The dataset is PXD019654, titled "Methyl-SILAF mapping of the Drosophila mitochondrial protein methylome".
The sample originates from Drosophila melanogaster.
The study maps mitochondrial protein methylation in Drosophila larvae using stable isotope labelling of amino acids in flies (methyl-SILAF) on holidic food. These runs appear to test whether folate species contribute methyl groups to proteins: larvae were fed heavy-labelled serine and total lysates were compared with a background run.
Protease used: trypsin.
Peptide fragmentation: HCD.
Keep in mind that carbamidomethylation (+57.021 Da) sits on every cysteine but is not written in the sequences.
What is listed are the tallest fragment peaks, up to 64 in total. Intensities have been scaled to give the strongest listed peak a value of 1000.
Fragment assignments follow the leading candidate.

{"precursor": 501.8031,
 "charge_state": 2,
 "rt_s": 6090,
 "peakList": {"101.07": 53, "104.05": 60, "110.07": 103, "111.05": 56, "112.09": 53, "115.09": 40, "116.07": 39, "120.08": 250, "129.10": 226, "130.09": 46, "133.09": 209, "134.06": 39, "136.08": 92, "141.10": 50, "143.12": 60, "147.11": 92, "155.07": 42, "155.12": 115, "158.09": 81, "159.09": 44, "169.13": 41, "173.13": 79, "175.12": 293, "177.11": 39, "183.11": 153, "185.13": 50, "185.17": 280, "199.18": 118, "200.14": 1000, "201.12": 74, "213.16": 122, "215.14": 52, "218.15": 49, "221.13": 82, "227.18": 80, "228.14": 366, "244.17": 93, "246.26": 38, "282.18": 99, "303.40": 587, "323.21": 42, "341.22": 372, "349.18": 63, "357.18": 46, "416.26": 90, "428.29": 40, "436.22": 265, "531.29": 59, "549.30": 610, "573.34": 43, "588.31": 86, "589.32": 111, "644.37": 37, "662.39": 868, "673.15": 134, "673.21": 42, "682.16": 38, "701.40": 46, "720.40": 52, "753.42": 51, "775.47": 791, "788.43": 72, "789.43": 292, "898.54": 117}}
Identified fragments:
y1	175.12
y3	349.18
y4	436.22
y5	549.30
y6	662.39
y7	775.47
b2	228.14
b3	341.22
y1-NH3	158.09
y5-H2O	531.29
y6-H2O	644.37
b3-H2O	323.21
a2	200.14
int LS-CO	173.13
int LS-H2O	183.11
int LL-CO	199.18
int LS	201.12
int LL	227.18
Imm-R-NH3	112.09
Proposed peptide: NLLLLSSSR 99%
Calculated monoisotopic mass: 1001.5869 Da
Share of listed intensity explained: 55%
Observed mass: 1001.592 Da